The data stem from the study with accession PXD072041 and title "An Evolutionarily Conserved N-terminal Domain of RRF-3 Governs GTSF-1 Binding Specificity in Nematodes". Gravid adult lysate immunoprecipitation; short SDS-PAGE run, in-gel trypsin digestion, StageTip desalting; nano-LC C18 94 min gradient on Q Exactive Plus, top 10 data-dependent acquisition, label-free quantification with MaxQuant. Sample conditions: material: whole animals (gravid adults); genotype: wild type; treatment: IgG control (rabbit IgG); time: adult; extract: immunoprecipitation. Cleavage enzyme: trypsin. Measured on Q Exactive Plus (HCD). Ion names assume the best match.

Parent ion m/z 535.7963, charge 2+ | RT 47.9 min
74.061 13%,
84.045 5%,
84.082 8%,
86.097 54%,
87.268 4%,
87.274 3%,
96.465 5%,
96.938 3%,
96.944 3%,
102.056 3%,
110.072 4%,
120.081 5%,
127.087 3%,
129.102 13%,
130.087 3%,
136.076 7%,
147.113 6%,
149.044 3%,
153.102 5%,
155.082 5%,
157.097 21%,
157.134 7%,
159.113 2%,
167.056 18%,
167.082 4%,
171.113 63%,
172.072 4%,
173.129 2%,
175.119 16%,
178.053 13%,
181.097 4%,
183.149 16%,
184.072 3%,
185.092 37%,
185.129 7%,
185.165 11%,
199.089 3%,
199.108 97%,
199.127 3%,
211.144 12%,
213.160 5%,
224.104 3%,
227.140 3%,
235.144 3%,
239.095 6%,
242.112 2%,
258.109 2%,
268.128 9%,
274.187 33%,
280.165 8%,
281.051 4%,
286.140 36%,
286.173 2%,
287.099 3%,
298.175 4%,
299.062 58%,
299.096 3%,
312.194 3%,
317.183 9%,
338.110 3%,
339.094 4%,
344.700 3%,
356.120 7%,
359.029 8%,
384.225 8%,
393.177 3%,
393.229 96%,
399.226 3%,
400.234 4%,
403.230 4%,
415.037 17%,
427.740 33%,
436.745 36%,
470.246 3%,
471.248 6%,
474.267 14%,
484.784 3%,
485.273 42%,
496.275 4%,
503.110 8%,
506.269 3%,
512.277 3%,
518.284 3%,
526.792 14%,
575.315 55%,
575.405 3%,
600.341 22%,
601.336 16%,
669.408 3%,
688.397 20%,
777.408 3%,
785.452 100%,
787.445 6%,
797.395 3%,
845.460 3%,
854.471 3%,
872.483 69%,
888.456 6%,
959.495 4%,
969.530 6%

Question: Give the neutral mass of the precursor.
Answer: Using (m/z − 1.00728) × 2, the mass is 1069.578 Da.

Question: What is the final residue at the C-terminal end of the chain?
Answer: Residue: arginine (R).

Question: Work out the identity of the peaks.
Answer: 175.119: y1; 274.187: y2; 403.230: y3; 474.267: y4; 575.315: y5; 688.397: y6; 344.700: y6(2+); 785.452: y7; 393.229: y7(2+); 872.483: y8; 436.745: y8(2+); 969.530: y9; 485.273: y9(2+); 199.108: b2; 286.140: b3; 496.275: b5; 384.225: y7-H2O(2+); 854.471: y8-H2O; 427.740: y8-H2O(2+); 181.097: b2-H2O; 268.128: b3-H2O; 74.061: a1; 171.113: a2; 526.792: precursor-H2O(2+); 157.097: PS-CO internal; 167.082: PS-H2O internal; 183.149: PI-CO internal; 185.092: PS internal; 211.144: PI internal; 280.165: SPI-H2O internal; 298.175: SPI internal; 312.194: PIT internal; 399.226: SPIT internal; 84.045: immonium E-H2O; 86.097: immonium L/I; 102.056: immonium E

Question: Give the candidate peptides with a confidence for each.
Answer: {"TPSPITAEVR": "99%"}